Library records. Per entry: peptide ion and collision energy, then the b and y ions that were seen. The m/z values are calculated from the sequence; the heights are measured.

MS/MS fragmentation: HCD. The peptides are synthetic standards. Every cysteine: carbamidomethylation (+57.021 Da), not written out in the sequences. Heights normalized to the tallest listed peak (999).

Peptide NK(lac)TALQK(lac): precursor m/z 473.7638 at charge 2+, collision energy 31
315.166 (rel. 91) <b(2)>
316.684 (rel. 20) <y(5)++>
347.193 (rel. 108) <y(2)>
416.214 (rel. 40) <b(3)>
460.277 (rel. 170) <y(3)>
487.251 (rel. 28) <b(4)>
531.314 (rel. 320) <y(4)>
600.335 (rel. 13) <b(5)>
632.361 (rel. 999) <y(5)>
832.477 (rel. 286) <y(6)>

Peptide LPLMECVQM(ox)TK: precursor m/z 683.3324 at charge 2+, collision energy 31
147.113 (rel. 476) <y(1)>
211.144 (rel. 999) <b(2)>
248.160 (rel. 144) <y(2)>
324.228 (rel. 175) <b(3)>
391.680 (rel. 37) <y(6)++>
395.196 (rel. 173) <y(3)>
455.269 (rel. 90) <b(4)>
523.254 (rel. 77) <y(4)>
584.311 (rel. 44) <b(5)>
622.323 (rel. 88) <y(5)>
782.354 (rel. 51) <y(6)>
843.410 (rel. 36) <b(7)>

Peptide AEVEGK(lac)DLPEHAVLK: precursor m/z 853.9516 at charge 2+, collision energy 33
147.113 (rel. 183) <y(1)>
201.087 (rel. 894) <b(2)>
260.197 (rel. 236) <y(2)>
300.155 (rel. 317) <b(3)>
359.265 (rel. 89) <y(3)>
429.198 (rel. 105) <b(4)>
430.302 (rel. 127) <y(4)>
486.219 (rel. 52) <b(5)>
567.361 (rel. 202) <y(5)>
611.346 (rel. 39) <y(10)++>
639.304 (rel. 14) <b(11)++>
639.856 (rel. 130) <y(11)++>
674.823 (rel. 19) <b(12)++>
686.336 (rel. 40) <b(6)>
696.404 (rel. 46) <y(6)>
704.378 (rel. 135) <y(12)++>
753.912 (rel. 129) <y(13)++>
793.457 (rel. 999) <y(7)>
801.362 (rel. 96) <b(7)>
906.541 (rel. 319) <y(8)>
914.447 (rel. 41) <b(8)>
1021.568 (rel. 504) <y(9)>
1221.684 (rel. 188) <y(10)>
1277.601 (rel. 41) <b(11)>
1278.705 (rel. 599) <y(11)>
1348.638 (rel. 97) <b(12)>
1407.748 (rel. 281) <y(12)>
1447.706 (rel. 87) <b(13)>
1506.816 (rel. 75) <y(13)>
1560.790 (rel. 45) <b(14)>

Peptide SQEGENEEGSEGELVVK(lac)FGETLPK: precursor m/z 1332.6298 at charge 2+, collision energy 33
216.098 (rel. 569) <b(2)>
244.166 (rel. 999) <y(2)>
357.250 (rel. 315) <y(3)>
458.297 (rel. 260) <y(4)>
644.361 (rel. 408) <y(6)>
791.430 (rel. 756) <y(7)>
991.546 (rel. 392) <y(8)>
1090.614 (rel. 493) <y(9)>
1189.683 (rel. 242) <y(10)>
1302.767 (rel. 284) <y(11)>
1488.831 (rel. 285) <y(13)>

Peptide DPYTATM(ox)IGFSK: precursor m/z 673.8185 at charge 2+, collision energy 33
147.113 (rel. 258) <y(1)>
213.087 (rel. 518) <b(2)>
234.145 (rel. 271) <y(2)>
376.150 (rel. 222) <b(3)>
381.213 (rel. 125) <y(3)>
438.235 (rel. 327) <y(4)>
477.198 (rel. 118) <b(4)>
551.319 (rel. 242) <y(5)>
649.283 (rel. 31) <b(6)>
698.354 (rel. 94) <y(6)>
799.402 (rel. 246) <y(7)>
870.439 (rel. 404) <y(8)>
971.487 (rel. 495) <y(9)>
1134.550 (rel. 999) <y(10)>

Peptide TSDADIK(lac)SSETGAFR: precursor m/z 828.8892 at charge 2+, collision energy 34
175.119 (rel. 999) <y(1)>
189.087 (rel. 60) <b(2)>
304.114 (rel. 140) <b(3)>
490.178 (rel. 157) <b(5)>
551.294 (rel. 111) <y(5)>
680.336 (rel. 108) <y(6)>
767.368 (rel. 98) <y(7)>
854.400 (rel. 746) <y(8)>
1054.516 (rel. 726) <y(9)>
1167.600 (rel. 245) <y(10)>
1282.627 (rel. 286) <y(11)>
1353.664 (rel. 93) <y(12)>

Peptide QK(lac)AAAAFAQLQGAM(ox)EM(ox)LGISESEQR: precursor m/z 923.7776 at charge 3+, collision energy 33
175.119 (rel. 544) <y(1)>
329.182 (rel. 191) <b(2)>
519.252 (rel. 733) <y(4)>
613.330 (rel. 216) <b(6)>
648.295 (rel. 675) <y(5)>
760.399 (rel. 661) <b(7)>
831.436 (rel. 999) <b(8)>
849.377 (rel. 410) <y(15)++>
905.919 (rel. 179) <y(16)++>
1697.747 (rel. 234) <y(15)>